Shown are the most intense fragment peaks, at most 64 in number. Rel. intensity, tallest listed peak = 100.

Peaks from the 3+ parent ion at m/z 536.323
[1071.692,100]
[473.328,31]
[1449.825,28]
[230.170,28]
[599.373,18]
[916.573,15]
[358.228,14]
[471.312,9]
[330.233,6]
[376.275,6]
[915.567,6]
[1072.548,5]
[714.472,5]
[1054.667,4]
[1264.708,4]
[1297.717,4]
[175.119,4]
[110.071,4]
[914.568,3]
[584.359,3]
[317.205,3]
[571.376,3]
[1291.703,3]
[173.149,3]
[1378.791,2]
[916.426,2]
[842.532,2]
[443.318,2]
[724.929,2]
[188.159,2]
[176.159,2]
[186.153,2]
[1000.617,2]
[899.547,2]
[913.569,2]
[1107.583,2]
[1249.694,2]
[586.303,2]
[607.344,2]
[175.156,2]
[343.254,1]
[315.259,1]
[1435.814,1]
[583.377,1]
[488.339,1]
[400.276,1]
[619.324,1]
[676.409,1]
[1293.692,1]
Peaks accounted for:
376.275: y1
607.344: y3
1264.708: y7
343.254: b1
400.276: b2
1000.617: b5
315.259: a1
230.170: intact tag
Proposed sequence: [+229.1629]-IGNK[+229.1629]EAC[+57.0215]K[+229.1629] [good, 90%]
Mods: a TMT 6/10/11-plex tag on the N-terminus, a TMT 6/10/11-plex tag on K4, carbamidomethylation on C7 and a TMT 6/10/11-plex tag on K8 | Molecular formula: C61[13C]12H126N15[15N]3O19S | Cleavages seen: 4 of 7 | From protein: Charged multivesicular body protein 2b (CHMP2B, Q9UQN3)

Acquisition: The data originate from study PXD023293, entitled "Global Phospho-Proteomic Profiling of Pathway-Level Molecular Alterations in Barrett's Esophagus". The biological source of the sample is Homo sapiens. Cleaved with trypsin. Data were collected on Q Exactive HF-X. Fragments with a clear isotope pattern were recalculated as singly charged ions.